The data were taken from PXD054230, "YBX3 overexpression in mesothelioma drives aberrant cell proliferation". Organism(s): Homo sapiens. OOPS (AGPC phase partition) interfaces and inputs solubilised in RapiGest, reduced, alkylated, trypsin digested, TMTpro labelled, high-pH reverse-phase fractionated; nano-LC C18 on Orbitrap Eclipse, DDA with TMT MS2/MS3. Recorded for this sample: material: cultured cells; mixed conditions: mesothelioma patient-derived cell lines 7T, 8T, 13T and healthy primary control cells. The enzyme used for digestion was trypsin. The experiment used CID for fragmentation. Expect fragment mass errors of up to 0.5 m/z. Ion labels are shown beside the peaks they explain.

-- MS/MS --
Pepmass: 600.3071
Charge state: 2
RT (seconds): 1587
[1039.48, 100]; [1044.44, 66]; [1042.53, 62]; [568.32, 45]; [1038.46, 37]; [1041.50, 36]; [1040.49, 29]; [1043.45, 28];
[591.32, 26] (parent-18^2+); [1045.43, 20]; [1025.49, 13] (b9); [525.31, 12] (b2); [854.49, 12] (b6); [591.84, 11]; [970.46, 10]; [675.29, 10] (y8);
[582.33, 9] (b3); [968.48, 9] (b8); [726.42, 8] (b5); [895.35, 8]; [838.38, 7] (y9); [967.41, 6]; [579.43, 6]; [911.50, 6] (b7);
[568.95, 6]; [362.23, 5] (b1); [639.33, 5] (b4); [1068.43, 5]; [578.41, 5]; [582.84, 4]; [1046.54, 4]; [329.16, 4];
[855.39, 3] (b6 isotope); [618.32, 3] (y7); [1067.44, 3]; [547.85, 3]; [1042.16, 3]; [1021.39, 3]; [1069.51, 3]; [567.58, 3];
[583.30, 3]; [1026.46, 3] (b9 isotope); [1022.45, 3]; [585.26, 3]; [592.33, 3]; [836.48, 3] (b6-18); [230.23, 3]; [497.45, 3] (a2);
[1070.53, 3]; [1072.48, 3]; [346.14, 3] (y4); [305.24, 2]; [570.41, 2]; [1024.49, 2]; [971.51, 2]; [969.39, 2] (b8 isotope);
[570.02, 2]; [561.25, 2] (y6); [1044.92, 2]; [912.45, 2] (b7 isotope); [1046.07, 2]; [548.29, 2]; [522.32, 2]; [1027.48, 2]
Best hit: [TMTpro]-GYGGSQGGGR (0.99)
Mods: a TMTpro tag on the N-terminus; Monoisotopic mass: 1198.6015 Da; Bonds covered: 9 of 9; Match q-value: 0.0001; Observed mass: 1198.600 Da; Order taken from the database: none